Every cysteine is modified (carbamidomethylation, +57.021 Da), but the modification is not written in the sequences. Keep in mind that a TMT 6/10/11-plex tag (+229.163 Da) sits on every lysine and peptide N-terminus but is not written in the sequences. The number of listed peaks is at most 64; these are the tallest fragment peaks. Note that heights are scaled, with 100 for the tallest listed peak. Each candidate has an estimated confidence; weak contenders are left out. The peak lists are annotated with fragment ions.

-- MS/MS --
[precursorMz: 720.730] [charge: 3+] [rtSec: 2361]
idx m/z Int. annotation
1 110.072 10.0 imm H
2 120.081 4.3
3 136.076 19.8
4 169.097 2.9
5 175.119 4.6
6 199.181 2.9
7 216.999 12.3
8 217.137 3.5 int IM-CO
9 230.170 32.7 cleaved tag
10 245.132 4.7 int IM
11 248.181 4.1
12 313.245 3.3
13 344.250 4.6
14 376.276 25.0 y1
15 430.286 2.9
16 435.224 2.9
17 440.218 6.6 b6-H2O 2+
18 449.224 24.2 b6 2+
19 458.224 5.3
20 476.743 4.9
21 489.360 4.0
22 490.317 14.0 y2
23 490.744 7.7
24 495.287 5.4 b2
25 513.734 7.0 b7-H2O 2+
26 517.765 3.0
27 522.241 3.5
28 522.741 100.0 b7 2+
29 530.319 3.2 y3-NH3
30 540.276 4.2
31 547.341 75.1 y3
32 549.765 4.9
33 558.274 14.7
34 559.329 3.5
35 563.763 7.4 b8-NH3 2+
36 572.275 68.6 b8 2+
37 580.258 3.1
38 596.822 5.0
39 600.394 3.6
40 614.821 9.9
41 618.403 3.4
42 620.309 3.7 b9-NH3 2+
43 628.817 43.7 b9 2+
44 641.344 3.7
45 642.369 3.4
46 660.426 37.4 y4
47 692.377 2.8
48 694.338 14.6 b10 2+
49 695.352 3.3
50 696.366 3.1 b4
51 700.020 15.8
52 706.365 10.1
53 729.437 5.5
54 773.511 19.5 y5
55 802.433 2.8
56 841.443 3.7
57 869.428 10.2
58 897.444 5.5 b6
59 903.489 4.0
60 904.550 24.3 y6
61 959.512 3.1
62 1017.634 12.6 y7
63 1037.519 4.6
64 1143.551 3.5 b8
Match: QHSNSNM[Oxidation]VIMLIGNK
Probability correct: 0.98
Modified residues: oxidation on M7; Intensity explained: 72%; Cleavages seen: 11 of 14; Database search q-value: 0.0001; Observed mass: 2159.168 Da

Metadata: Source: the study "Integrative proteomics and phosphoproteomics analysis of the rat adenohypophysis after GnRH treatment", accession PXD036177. The analysed material came from Rattus norvegicus. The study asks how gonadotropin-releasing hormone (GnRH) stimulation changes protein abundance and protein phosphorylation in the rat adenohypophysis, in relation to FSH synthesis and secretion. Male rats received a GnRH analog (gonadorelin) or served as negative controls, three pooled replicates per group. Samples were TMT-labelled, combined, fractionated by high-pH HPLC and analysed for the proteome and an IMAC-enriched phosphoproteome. Adenohypophysis lysed in 8 M urea, reduced, alkylated, trypsin digested, TMT labelled, high-pH reverse-phase fractionated, IMAC phosphopeptide enrichment; EASY-nLC 1200 nanoLC coupled to Q Exactive HF-X, DDA, MaxQuant. Recorded for this sample: material: adenohypophysis; multiplexed conditions: negative control and GnRH (gonadorelin) treated. Protein digestion was performed with trypsin. The technique used to fragment the peptides was HCD.